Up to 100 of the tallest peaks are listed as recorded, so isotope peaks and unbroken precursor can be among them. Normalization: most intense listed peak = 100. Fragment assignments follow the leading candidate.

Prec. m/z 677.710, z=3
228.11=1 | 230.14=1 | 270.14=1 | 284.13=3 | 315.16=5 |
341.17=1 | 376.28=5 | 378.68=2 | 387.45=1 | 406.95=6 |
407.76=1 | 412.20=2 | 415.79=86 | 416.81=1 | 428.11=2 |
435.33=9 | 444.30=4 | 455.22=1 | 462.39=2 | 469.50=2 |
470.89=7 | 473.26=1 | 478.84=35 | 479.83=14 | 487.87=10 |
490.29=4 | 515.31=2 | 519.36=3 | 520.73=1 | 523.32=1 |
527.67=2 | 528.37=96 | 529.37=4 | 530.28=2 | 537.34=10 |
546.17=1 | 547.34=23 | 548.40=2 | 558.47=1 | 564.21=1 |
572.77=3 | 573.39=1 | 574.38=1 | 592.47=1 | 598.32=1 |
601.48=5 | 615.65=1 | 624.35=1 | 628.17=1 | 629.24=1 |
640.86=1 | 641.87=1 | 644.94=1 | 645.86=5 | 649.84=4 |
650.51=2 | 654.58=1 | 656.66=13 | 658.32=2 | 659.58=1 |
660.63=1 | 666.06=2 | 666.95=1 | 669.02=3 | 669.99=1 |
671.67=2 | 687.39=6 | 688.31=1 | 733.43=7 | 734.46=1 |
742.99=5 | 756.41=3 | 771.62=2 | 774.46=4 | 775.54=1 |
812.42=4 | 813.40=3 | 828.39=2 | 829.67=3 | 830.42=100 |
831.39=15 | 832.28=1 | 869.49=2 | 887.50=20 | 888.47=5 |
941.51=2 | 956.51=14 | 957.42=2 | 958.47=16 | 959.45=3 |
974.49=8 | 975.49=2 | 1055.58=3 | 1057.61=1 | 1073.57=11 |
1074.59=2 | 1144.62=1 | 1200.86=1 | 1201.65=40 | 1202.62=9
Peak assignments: 376.28 is y1 | 490.29 is y2 | 547.34 is y3 | 733.43 is y5 | 830.42 is y6 | 415.79 is y6^2 | 958.47 is y7 | 572.77 is y9^2 | 687.39 is b4 | 774.46 is b5 | 887.50 is b6 | 974.49 is b7 | 487.87 is b7^2 | 1073.57 is b8 | 537.34 is b8^2 | 1201.65 is b9 | 601.48 is b9^2 | 649.84 is b10^2 | 742.99 is b12^2 | 658.32 is y4-H2O | 812.42 is y6-H2O | 941.51 is y7-NH3 | 756.41 is b5-H2O | 956.51 is b7-H2O | 478.84 is b7-H2O^2 | 1055.58 is b8-H2O | 528.37 is b8-H2O^2 | 548.40 is y3 isotope | 688.31 is b4 isotope | 734.46 is y5 isotope | 775.54 is b5 isotope | 831.39 is y6 isotope | 888.47 is b6 isotope | 957.42 is b7-H2O isotope | 959.45 is y7 isotope | 975.49 is b7 isotope | 1074.59 is b8 isotope | 1202.62 is b9 isotope
Candidates:
1. [+229.1629]-NETLSISVQPGEGNK[+229.1629], probability 99%
Mods: a TMT 6/10/11-plex tag on the N-terminus and a TMT 6/10/11-plex tag on K15; Monoisotopic mass: 2030.1050 Da; Intensity explained: 80%; Protein match: Structural maintenance of chromosomes protein 6 (SMC6, Q96SB8); Location: 964-978; Protein's organism: Homo sapiens; Neutral mass: 2030.108 Da

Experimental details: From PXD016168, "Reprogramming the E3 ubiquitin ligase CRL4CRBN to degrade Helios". The sample is from Homo sapiens. Sample details: run type: fraction series; strain: Jurkat; material: cells; health: T-cell acute lymphoblastic leukemia cell line; time: 4 hours; tmt channels: vehicle (DMSO) x3, ALV1 1 µM, ALV2 1 µM; fraction: 2. The peptides result from digestion with trypsin. Fragment spectra were generated by CID and measured on Orbitrap Fusion Lumos. Fragment tolerance: 0.5 m/z.